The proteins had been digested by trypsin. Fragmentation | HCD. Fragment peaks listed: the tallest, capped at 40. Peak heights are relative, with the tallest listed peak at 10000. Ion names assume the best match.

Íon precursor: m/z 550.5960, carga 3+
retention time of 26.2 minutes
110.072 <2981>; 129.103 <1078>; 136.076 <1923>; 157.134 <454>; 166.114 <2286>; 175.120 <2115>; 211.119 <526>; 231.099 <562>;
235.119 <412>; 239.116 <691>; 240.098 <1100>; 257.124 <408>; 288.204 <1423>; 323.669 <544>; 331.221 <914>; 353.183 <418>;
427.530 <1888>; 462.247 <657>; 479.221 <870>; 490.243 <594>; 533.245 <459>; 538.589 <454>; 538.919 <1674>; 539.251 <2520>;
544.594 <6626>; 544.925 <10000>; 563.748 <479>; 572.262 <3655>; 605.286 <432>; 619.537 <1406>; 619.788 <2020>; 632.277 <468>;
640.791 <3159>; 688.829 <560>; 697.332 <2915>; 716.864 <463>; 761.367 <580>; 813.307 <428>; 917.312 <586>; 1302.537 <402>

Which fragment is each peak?
110.072	imm. H
166.114	y2++
175.120	y1+
239.116	b2-H2O+
240.098	b2-NH3+
257.124	b2+
331.221	y2+
353.183	b3-NH3+
427.530	y9+++
479.221	y7++
490.243	b4-NH3+
544.594	precursor-H2O+++
544.925	precursor-NH3+++
563.748	y8-NH3++
572.262	y8++
632.277	y9-NH3++
640.791	y9++
697.332	y10++
761.367	y11++
1302.537	b10-NH3+

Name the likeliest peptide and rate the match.
  QQLHWNMHEDRR, confident